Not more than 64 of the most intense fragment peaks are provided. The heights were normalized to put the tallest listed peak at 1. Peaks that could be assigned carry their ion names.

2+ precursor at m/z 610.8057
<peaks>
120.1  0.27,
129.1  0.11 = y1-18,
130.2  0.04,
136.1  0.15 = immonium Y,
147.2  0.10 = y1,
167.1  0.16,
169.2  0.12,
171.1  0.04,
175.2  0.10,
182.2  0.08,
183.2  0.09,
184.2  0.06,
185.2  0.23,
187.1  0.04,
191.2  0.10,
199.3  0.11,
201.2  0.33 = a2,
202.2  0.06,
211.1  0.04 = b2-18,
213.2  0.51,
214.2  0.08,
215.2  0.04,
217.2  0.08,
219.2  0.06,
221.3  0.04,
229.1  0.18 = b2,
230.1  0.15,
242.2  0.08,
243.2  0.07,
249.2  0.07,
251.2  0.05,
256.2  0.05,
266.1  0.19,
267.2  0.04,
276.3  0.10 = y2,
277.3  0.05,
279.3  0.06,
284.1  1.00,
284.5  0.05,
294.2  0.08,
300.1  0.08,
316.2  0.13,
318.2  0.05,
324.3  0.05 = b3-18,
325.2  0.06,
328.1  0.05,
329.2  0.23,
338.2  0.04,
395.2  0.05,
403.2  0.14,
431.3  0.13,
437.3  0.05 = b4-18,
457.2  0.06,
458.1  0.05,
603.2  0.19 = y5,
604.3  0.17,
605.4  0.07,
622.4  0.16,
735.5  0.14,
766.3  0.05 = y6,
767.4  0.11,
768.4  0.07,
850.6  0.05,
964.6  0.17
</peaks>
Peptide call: EVIIYPDDEK - 0.90
Error: -0.3 ppm; Share of listed intensity explained: 18%; Backbone bonds with an ion: 5 of 9; Taxon: Apis mellifera; Precursor neutral mass: 1219.597 Da; Residues whose order the peaks leave open: E1-V2, P6-D8

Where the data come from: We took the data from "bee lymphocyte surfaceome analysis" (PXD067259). Sampled organism(s): Apis mellifera. Sample details: material: hemocytes; extract: cell-surface tryptic shaving peptides. The peptides come from proteins digested with trypsin. Instrument = Orbitrap Exploris 240; fragmentation = HCD. Expect fragment mass errors of up to 0.5 m/z.